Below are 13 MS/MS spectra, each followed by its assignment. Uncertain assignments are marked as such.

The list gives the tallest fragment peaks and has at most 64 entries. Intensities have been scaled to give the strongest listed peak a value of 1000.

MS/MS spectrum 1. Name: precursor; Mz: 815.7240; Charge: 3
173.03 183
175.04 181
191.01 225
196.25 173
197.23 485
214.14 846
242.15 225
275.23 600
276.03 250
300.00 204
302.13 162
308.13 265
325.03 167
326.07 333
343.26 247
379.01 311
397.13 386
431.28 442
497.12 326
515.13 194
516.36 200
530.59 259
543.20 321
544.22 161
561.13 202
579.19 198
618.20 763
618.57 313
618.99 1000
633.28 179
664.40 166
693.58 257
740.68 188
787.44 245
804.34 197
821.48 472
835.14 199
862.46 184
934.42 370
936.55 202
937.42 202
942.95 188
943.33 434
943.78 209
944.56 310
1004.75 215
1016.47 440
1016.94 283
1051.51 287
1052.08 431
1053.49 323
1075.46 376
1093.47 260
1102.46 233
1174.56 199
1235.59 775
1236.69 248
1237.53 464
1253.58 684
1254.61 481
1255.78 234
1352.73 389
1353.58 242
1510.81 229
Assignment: QLTAFGSDDGTVW(ox)DDGAYVGVKK (confidence 75%)
Peak assignments:
214.14  a(2)
242.15  b(2)
275.23  y(2)
343.26  b(3)
431.28  y(4)
618.20  b(6)
821.48  y(8)
936.55  y(9)
943.33  y(18)^2+
1016.47  y(19)^2+
1051.51  y(10)
1052.08  y(20)^2+
1075.46  b(11)-H2O
1093.47  b(11)
1102.46  y(21)^2+
1174.56  b(12)-H2O
1253.58  y(11)
1254.61  y(11) iso1
1352.73  y(12)
1353.58  y(12) iso1
1510.81  y(14)

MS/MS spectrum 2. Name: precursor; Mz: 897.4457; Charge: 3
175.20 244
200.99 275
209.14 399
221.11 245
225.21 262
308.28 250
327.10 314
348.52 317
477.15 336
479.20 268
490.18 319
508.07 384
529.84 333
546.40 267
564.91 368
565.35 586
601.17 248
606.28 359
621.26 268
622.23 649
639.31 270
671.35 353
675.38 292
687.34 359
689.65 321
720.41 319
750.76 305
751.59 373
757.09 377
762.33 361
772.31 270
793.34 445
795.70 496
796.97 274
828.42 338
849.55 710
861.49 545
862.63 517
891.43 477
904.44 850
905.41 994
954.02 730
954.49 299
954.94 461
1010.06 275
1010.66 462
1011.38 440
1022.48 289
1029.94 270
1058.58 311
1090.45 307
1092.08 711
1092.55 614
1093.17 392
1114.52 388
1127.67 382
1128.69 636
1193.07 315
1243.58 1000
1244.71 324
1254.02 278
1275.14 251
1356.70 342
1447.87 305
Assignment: SGYEAYLVSHNLLN(deam)AHAEAVEVFR (confidence 70%)
Peak assignments:
175.20  y(1)
308.28  b(3)
508.07  b(5)
671.35  b(6)
720.41  y(6)
849.55  y(7)
891.43  parent-H2O^3+
904.44  y(16)^2+
954.02  y(17)^2+
1010.66  y(18)^2+
1092.08  y(19)^2+
1127.67  y(20)^2+
1128.69  y(10)
1243.58  y(11)
1244.71  y(11) iso1
1356.70  y(12)
1447.87  b(13)

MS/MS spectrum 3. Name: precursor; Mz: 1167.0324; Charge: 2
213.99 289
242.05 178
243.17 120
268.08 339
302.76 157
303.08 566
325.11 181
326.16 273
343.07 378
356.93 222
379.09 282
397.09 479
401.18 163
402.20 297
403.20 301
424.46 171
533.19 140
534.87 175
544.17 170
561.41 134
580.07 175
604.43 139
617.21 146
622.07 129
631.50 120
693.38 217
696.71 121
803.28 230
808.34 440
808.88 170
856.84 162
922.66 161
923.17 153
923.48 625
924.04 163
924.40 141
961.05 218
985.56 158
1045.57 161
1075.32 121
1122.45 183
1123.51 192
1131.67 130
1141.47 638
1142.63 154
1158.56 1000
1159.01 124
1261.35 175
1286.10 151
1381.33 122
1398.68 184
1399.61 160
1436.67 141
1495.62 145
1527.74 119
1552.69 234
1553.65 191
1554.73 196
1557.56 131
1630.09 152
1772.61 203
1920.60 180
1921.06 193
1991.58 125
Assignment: QLTAFGSDDGTVW(diox)DDGAYVGVK (confidence 40%)
Peak assignments:
213.99  a(2)
242.05  b(2)
303.08  y(3)
325.11  b(3)-H2O
326.16  b(3)-NH3
343.07  b(3)
397.09  b(4)-NH3
402.20  y(4)
533.19  a(5)
544.17  b(5)-NH3
561.41  b(5)
693.38  y(7)
803.28  b(8)-NH3
808.34  y(8)
923.48  y(9)
1075.32  b(11)-H2O
1123.51  y(10)-H2O
1141.47  y(10)
1142.63  y(10) iso1
1398.68  y(13)
1399.61  y(13) iso1
1495.62  y(14)-H2O
1772.61  y(17)

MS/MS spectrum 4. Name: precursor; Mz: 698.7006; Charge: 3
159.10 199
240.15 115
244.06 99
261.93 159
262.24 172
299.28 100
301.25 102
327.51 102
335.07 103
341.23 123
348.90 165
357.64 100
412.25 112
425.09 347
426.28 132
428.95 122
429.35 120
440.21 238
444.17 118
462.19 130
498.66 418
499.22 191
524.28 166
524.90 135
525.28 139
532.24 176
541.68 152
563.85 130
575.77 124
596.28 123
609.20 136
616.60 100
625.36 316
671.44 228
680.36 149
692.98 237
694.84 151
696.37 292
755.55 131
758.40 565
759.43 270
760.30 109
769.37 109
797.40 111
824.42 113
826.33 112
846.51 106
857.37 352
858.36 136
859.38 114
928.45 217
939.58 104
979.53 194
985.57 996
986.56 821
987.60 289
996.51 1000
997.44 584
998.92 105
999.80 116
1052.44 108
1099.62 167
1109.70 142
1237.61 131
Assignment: (+26)-KVSVGQAQDGIGAVSFVYDK (confidence 70%)
Peak assignments:
244.06  y(2)-H2O
262.24  y(2)
341.23  b(3)
348.90  b(7)^2+
425.09  y(3)
426.28  y(3) iso1
429.35  y(7)^2+
440.21  b(4)
498.66  b(10)^2+
524.28  y(4)
625.36  b(6)
671.44  y(5)
692.98  parent-H2O^3+
696.37  b(7)
758.40  y(6)
759.43  y(6) iso1
824.42  b(8)
857.37  y(7)
858.36  y(7) iso1
928.45  y(8)
939.58  b(9)
985.57  y(9)
996.51  b(10)
997.44  b(10) iso1
1109.70  b(11)
1237.61  b(13)

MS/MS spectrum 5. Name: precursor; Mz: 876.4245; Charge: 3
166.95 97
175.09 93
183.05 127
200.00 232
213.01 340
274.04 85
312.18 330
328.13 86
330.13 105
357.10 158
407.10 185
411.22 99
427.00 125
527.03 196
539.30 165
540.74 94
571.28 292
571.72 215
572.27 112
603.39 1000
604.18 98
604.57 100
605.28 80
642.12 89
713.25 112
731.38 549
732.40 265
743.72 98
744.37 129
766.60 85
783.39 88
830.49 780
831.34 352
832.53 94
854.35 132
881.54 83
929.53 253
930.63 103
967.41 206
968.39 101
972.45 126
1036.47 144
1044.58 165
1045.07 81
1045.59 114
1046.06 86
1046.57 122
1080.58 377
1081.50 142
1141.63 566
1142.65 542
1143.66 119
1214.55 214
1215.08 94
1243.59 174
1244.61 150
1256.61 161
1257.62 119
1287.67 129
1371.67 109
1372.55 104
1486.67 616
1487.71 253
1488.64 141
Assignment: AQEEMAH(cam)LLYGADPDVVQPMTVR (confidence 55%); alternatively AQEEM(cam)AHLLYGADPDVVQPMTVR (confidence 10%); alternatively AQEE(cam)MAHLLYGADPDVVQPMTVR (confidence 5%)
The doubt is over which residue is modified.
Peak assignments for the first candidate:
175.09  y(1)
183.05  b(2)-NH3
200.00  b(2)
312.18  b(3)-NH3
540.74  b(9)^2+
571.28  y(10)^2+ or b(5)-H2O
603.39  y(5)
731.38  y(6)
732.40  y(6) iso1
743.72  b(13)^2+
783.39  b(14)-H2O^2+
830.49  y(7)
831.34  y(7) iso1
854.35  b(7)
929.53  y(8)
930.63  y(8) iso1
967.41  b(8)
968.39  b(8) iso1
1044.58  y(9)
1080.58  b(9)
1081.50  b(9) iso1
1141.63  y(10)
1214.55  y(21)^2+
1243.59  b(10)
1244.61  b(10) iso1
1256.61  y(11)
1257.62  y(11) iso1
1371.67  b(12)
1372.55  b(12) iso1
1486.67  b(13)
1487.71  b(13) iso1

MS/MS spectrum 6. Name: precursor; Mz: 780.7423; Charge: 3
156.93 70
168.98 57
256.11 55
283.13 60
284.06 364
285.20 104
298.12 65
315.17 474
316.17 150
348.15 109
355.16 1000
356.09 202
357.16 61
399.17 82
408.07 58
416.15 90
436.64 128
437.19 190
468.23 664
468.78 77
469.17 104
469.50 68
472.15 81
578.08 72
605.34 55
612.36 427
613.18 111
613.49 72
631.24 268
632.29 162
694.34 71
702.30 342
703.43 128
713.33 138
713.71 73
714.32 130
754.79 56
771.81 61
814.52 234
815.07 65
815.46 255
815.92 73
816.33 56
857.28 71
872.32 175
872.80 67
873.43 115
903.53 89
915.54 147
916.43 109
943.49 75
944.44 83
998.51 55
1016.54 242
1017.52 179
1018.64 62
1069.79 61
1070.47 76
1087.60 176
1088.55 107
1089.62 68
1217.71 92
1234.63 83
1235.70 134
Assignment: (+26)-AGEALYALGAYFATTTTPVTPAK (confidence 90%)
Peak assignments:
256.11  a(3)
284.06  b(3)
298.12  y(3)-NH3
315.17  y(3)
355.16  b(4)
356.09  b(4) iso1
399.17  y(4)-NH3
416.15  y(4)
468.23  b(5)
612.36  y(6)
613.18  y(6) iso1
631.24  b(6)
702.30  b(7)
703.43  b(7) iso1
713.33  y(7) or b(14)^2+
814.52  y(8) or b(16)^2+
815.46  b(8)
872.32  b(9)
915.54  y(9)
916.43  y(9) iso1
943.49  b(10)
998.51  y(10)-H2O
1016.54  y(10)
1017.52  y(10) iso1
1087.60  y(11)
1088.55  y(11) iso1
1234.63  y(12)

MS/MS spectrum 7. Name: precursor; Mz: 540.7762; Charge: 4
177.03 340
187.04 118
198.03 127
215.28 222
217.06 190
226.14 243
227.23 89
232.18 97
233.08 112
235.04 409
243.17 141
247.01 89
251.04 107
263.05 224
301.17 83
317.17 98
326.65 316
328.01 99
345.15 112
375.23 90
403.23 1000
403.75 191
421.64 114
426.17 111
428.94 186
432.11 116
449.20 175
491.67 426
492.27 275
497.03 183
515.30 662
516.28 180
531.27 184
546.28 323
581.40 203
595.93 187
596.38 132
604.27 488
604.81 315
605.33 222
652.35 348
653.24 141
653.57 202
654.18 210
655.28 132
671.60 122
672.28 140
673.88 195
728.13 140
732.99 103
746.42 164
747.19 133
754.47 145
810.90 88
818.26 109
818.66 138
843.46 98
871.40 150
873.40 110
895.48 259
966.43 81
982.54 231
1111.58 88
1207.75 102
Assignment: FDYVKN(deam)GQPQSGSVHGLLGR (confidence 80%); alternatively FDYVKNGQ(deam)PQSGSVHGLLGR (confidence 10%)
The doubt is over which residue is modified.
Peak assignments for the first candidate:
232.18  y(2)
235.04  a(2)
263.05  b(2)
326.65  y(6)^2+
345.15  y(3)
403.23  y(12)^3+
426.17  b(3)
491.67  y(10)^2+
515.30  y(5)
516.28  y(5) iso1
546.28  y(16)^3+
604.27  y(12)^2+
652.35  y(6)
754.47  y(15)^2+
818.66  y(16)^2+
895.48  y(9)
982.54  y(10)
1207.75  y(12)

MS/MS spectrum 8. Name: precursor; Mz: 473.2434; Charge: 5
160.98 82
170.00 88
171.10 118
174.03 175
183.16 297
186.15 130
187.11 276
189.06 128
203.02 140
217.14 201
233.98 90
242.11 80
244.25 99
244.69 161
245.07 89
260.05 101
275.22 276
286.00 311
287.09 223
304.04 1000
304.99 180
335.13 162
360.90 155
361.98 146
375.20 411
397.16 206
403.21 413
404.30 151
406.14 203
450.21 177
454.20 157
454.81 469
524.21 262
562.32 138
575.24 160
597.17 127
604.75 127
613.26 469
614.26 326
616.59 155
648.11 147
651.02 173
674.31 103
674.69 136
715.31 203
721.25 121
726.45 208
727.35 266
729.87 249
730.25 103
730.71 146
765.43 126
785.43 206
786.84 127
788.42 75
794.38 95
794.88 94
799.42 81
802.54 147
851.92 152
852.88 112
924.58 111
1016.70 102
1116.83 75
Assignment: TSDVIGSDEGTHFTLQVK(cam)DKK (confidence 40%); alternatively TSDVIGSDEGTHFTLQVKDK(cam)K (confidence 15%); alternatively TSDVIGSDEGTHFTLQVKD(cam)KK (confidence 15%)
The doubt is over which residue is modified.
Peak assignments for the first candidate:
171.10  b(2)-H2O
189.06  b(2)
275.22  y(2)
286.00  b(3)-H2O
304.04  b(3)
375.20  a(4)
403.21  b(4)
404.30  b(4) iso1
575.24  y(4)
616.59  y(16)^3+
651.02  y(10)^2+
729.87  y(12)^2+
785.43  y(6)-NH3 or y(13)-H2O^2+
794.38  y(13)^2+
802.54  y(6)
851.92  y(14)^2+
1016.70  y(8)

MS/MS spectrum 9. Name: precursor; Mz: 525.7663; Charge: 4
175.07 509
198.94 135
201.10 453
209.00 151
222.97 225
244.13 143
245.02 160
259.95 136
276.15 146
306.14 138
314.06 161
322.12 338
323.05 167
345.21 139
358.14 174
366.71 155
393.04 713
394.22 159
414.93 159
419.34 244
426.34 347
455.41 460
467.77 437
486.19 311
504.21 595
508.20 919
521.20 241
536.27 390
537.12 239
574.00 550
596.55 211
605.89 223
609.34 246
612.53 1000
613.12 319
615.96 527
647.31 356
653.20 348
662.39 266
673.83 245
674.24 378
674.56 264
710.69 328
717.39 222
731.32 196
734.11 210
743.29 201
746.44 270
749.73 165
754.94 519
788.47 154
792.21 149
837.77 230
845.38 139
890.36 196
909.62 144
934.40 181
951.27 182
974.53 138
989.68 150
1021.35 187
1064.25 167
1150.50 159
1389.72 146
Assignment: YKEDIQLMKDLNTDAFR (confidence 50%); alternatively YKEDIQLMKN(deam)LNTDAFR (confidence 20%); alternatively YKEDIQLMKNLN(deam)TDAFR (confidence 15%)
Peak assignments for the first candidate:
175.07  y(1)
322.12  y(2)
393.04  y(3)
394.22  y(3) iso1
508.20  y(4)
521.20  parent-H2O^4+
536.27  b(4)
605.89  y(10)^2+
609.34  y(5)
662.39  y(11)^2+
717.39  y(12)-H2O^2+
746.44  b(12)^2+
845.38  b(14)-H2O^2+
890.36  b(7)
934.40  y(8)-NH3
951.27  y(8)
1021.35  b(8)

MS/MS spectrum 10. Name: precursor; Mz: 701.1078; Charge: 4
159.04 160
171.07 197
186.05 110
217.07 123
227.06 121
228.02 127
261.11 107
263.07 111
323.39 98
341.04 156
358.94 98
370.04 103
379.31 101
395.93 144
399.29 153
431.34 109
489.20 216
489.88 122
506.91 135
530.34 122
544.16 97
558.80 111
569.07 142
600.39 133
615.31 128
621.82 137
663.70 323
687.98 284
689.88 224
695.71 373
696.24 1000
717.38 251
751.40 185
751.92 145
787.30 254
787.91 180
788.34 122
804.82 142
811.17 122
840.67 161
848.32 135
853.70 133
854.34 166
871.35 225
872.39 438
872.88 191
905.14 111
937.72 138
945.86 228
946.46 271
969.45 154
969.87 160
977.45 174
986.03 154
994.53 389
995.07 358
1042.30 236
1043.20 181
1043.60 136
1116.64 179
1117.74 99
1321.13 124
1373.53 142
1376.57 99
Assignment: (cam)-TNKQTSPPFGLEAGTVFELKEEGHK (confidence 30%); alternatively TNK(cam)QTSPPFGLEAGTVFELKEEGHK (confidence 5%)
The doubt is over which residue is modified.
Peak assignments for the first candidate:
159.04  b(1)
341.04  y(3)
663.70  y(18)^3+
695.71  y(19)^3+
717.38  b(6)
787.30  y(14)^2+
840.67  y(7)
872.39  y(16)^2+
946.46  y(17)^2+
969.45  y(8)
994.53  y(18)^2+
1116.64  y(9)
1117.74  y(9) iso1

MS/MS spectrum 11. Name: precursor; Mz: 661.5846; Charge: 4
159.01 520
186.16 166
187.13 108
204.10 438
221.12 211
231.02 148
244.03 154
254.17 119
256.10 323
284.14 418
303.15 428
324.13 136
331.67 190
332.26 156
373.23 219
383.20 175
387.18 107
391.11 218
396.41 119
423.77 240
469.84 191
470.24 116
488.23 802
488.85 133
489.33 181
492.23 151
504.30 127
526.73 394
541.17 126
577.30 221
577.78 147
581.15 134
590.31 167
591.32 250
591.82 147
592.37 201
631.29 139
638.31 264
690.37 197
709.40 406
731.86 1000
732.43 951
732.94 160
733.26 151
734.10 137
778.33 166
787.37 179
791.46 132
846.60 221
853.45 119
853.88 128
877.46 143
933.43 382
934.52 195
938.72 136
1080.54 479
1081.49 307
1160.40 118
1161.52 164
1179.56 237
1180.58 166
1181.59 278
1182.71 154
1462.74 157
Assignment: (+26)-VKHWITFNEPWVFSHAGYDVGK (confidence 80%)
Peak assignments:
159.01  imm W
186.16  y(2)-H2O
204.10  y(2)
254.17  b(2)
303.15  y(3)
373.23  b(3)-H2O
391.11  b(3)
396.41  b(6)^2+
423.77  y(8)^2+
469.84  b(7)^2+
488.23  y(13)^3+
526.73  b(8)^2+
577.30  b(4)
590.31  y(11)^2+
591.32  b(9)^2+
638.31  y(6)
690.37  b(5)
709.40  y(7)
731.86  y(13)^2+
787.37  y(14)-H2O^2+
791.46  b(6)
853.88  y(15)^2+
933.43  y(9)
934.52  y(9) iso1
1080.54  y(10)
1081.49  y(10) iso1
1161.52  y(11)-H2O
1179.56  y(11)
1180.58  y(11) iso1
1181.59  b(9)
1182.71  b(9) iso1
1462.74  y(13)

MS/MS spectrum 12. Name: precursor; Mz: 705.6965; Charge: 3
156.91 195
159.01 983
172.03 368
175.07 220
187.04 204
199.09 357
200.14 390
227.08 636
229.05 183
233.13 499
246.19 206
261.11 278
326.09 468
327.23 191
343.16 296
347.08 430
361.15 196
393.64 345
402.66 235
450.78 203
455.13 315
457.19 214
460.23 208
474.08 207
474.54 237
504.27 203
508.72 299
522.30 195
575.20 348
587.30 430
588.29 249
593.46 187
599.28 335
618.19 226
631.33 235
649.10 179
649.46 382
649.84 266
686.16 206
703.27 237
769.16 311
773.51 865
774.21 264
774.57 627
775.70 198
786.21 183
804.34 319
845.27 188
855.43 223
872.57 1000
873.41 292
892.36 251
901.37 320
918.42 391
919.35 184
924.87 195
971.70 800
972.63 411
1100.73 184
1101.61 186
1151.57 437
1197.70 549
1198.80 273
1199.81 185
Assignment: (cam)-AAM(ox)LDQTNPEVVSVLNNVK (confidence 70%)
Peak assignments:
172.03  a(2)
200.14  b(2)
246.19  y(2)
347.08  b(3)
460.23  b(4)
508.72  b(9)^2+
575.20  b(5)
587.30  y(5)
599.28  y(11)^2+
703.27  b(6)
773.51  y(7)
804.34  b(7)
872.57  y(8)
873.41  y(8) iso1
901.37  b(8)-NH3
918.42  b(8)
919.35  b(8) iso1
971.70  y(9)
972.63  y(9) iso1
1100.73  y(10)
1197.70  y(11)
1198.80  y(11) iso1

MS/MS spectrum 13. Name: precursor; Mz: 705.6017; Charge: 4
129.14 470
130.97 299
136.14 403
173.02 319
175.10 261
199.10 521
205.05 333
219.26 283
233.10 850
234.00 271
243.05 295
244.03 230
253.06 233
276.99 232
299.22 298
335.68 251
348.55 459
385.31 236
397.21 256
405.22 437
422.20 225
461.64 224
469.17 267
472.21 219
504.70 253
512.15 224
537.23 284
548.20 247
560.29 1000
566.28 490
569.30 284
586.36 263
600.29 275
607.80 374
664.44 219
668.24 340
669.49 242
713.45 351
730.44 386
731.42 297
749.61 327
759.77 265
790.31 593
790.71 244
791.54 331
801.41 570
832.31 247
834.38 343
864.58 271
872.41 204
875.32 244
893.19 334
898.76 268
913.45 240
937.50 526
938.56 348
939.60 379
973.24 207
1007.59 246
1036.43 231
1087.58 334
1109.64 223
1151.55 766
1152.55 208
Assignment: unassigned

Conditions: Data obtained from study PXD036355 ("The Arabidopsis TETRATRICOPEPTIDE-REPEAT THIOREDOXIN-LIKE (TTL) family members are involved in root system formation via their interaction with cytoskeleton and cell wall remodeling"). The origin of the sample is Arabidopsis thaliana. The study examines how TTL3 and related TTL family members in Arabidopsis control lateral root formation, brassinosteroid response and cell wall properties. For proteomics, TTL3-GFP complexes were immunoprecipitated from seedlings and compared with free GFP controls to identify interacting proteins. Protein cleavage by trypsin. The instrument in this experiment was Orbitrap Fusion. Fragment masses are of low resolution, good to about 0.5 m/z.